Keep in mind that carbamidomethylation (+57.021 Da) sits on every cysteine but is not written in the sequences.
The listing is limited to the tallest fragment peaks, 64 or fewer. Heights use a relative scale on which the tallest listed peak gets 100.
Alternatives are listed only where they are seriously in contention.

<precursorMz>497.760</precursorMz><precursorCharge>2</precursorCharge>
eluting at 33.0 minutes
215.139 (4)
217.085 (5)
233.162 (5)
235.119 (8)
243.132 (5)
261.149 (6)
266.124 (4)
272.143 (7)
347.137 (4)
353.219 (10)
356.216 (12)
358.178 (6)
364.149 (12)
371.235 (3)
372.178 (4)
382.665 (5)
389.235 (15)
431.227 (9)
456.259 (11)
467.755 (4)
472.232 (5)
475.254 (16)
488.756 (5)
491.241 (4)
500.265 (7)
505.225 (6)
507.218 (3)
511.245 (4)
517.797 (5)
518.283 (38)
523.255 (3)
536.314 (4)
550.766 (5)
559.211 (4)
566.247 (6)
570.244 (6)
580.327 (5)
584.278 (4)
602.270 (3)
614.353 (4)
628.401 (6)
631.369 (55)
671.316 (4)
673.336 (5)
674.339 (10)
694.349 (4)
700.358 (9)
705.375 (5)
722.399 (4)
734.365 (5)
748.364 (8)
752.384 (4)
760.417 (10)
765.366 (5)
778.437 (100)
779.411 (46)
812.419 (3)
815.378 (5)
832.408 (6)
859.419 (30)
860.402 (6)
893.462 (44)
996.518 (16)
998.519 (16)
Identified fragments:
y3 +LEK: 389.24
y4 +E: 518.28
y5 +I: 631.37
y6 +F: 778.44
y7 +D: 893.46
b2 +TD: 217.09
b3 +F: 364.15
y3-H2O: 371.24
y4-H2O: 500.27
y6-H2O: 760.42
prec-H2O²⁺: 488.76
internal IE-CO: 215.14
internal IE: 243.13
internal IEL: 356.22
internal ELE: 372.18
Match: TDFIELEK
Posterior probability: 0.99
Chemical formula: C45H71N9O16 | Theoretical neutral mass: 993.5019 Da | Matched intensity: 47% | Bond coverage: 5 of 7 | Protein match: Outer membrane protein TolC (SAMN05444388_102476, A0A1M5JCZ8) | Cleavage: one end was not made by the enzyme | Order taken from the database: L6-K8

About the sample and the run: Material from Flavobacterium johnsoniae was analysed. The peptides come from proteins digested with trypsin. The peptides were measured on timsTOF Pro.